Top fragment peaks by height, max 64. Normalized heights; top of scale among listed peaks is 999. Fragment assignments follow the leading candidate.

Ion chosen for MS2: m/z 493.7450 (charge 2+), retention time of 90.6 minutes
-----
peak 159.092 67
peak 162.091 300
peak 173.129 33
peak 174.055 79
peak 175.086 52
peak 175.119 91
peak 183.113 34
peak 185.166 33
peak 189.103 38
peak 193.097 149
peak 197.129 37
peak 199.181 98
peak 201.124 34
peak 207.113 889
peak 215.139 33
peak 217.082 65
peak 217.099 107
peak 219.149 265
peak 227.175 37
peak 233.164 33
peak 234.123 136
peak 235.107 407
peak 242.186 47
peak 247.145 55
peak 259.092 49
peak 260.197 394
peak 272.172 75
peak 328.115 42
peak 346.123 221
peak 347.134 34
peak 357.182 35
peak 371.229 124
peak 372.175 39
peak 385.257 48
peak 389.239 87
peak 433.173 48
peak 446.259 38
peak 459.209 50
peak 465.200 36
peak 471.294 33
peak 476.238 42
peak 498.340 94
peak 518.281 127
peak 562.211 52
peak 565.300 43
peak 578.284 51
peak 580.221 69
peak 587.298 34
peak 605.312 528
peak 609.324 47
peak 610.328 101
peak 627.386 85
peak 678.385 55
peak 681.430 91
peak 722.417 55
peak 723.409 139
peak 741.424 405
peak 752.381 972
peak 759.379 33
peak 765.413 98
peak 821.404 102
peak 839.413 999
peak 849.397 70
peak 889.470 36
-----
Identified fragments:
ion	m/z
y7	839.413
y6	752.381
a2	207.113
y5	605.312
b2	235.107
y2	260.197
internal-SEE	346.123
y4	518.281
y3-18	371.229
b2-18	217.099
y7-18	821.404
y3	389.239
internal-SE	217.082
internal-SEEL	459.209
internal-EE	259.092
y2-18	242.186
internal-SEE-18	328.115
internal-EEL	372.175
y5-18	587.298
Potential peptides: {"FSFSEELK": "very strong, 99%"}
Monoisotopic mass: 985.4757 Da
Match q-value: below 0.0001
Source protein: Ferrous iron transport protein B (feoB, O67296)
Location: 582-589
Species: Aquifex aeolicus
Neutral mass: 985.475 Da

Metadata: The sample was taken from Aquifex aeolicus. Shotgun proteomic profiling of the chemolithoautotrophic hyperthermophile Aquifex aeolicus grown on hydrogen, thiosulfate and CO2, to check which carbon fixation enzymes (reverse TCA cycle, putative Wood-Ljungdahl-like pathway) are produced. These two runs are duplicate total-protein extracts prepared with the S-Trap method; there is no experimental contrast. Sample details: strain: VF5; material: cells; medium: SME mineral medium with thiosulfate under H2/CO2; time: late exponential phase; extract: total protein extract (5% SDS), S-Trap digestion. Proteins were digested with trypsin. Instrument = Q Exactive; fragmentation = HCD.